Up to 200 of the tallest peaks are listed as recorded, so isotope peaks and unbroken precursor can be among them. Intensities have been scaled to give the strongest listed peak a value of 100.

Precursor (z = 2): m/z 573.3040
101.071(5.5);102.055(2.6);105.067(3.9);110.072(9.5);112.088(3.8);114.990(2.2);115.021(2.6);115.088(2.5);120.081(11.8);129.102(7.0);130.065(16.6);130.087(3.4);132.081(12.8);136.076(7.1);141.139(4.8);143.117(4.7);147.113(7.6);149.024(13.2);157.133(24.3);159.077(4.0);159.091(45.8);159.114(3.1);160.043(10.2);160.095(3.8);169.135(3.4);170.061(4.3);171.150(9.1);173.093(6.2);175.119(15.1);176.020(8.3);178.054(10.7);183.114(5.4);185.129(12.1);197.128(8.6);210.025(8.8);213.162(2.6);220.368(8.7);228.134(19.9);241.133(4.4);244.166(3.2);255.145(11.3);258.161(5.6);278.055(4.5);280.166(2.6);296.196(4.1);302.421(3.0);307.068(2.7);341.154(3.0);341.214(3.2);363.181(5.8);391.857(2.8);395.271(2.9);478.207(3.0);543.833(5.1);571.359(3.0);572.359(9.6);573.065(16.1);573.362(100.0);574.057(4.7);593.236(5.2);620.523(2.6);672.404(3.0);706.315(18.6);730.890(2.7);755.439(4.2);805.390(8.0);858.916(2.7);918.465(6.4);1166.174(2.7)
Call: LNLVIDDGMR
Conf.: firm, 99%
Formula: C48H84N14O16S; Theoretical neutral mass: 1144.5910 Da; Precursor error: +2.1 ppm; Matched intensity: 15%; Cleavages seen: 7 of 9; Stretches of unproven order: L1-N2, G8-M9
Fragment ions: y1 at 175.12 | y3 at 363.18 | y4 at 478.21 | y5 at 593.24 | y6 at 706.32 | y7 at 805.39 | y8 at 918.47 | b2 at 228.13 | b3 at 341.21 | imm R-17 at 112.09

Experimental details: Peptides were produced with trypsin as the protease. The instrument in this experiment was Orbitrap Fusion. Charge deconvolution was applied to those fragments whose charge was readable.